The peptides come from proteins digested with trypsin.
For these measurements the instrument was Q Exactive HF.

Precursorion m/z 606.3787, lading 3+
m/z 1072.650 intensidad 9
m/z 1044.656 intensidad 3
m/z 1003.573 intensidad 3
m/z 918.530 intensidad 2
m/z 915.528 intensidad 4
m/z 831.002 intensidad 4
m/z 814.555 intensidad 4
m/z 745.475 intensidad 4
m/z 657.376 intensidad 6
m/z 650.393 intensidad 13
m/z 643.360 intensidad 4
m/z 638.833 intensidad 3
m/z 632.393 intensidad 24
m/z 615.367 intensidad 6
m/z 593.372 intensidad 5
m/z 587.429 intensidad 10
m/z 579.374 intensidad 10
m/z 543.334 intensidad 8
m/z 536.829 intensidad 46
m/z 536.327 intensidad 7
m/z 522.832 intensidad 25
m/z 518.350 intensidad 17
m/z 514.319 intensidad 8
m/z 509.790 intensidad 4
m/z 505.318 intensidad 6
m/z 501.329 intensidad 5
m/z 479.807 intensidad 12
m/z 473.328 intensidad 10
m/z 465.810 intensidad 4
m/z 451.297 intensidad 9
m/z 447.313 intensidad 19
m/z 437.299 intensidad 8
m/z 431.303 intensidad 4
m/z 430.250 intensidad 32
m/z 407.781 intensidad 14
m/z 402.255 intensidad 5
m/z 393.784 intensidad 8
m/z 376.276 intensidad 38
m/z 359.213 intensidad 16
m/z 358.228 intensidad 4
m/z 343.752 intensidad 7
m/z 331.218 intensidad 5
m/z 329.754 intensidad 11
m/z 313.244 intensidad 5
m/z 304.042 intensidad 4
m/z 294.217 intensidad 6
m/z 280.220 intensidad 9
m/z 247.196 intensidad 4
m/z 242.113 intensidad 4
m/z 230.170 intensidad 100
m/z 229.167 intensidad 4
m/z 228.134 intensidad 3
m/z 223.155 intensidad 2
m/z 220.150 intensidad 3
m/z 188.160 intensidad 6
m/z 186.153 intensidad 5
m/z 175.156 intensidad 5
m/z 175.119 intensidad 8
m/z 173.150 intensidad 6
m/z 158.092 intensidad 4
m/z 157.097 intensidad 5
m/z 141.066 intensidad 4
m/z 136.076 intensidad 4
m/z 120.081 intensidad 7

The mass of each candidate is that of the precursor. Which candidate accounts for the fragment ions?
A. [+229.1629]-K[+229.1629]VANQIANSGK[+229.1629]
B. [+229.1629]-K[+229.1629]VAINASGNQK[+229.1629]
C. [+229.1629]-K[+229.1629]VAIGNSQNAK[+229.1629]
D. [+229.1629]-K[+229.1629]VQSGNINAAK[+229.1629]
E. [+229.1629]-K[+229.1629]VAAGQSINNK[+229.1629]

[+229.1629]-K[+229.1629]VQSGNINAAK[+229.1629], option D. The number of matched b and y ions is 4 for A, 4 for B, 5 for C, 17 for D and 4 for E.

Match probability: 99%
Matched peaks:
230.170 intact tag
536.829 b6^2
376.276 y1
632.393 y4
447.313 y2
518.350 y3
407.781 b3^2
650.393 b8^2
479.807 b5^2
587.429 b1
451.297 b4^2
1072.650 b6
343.752 b2^2
615.367 y4-NH3
294.217 b1^2
593.372 b7^2
501.329 y3-NH3
814.555 b3
745.475 y5
1044.656 a6
1003.573 y8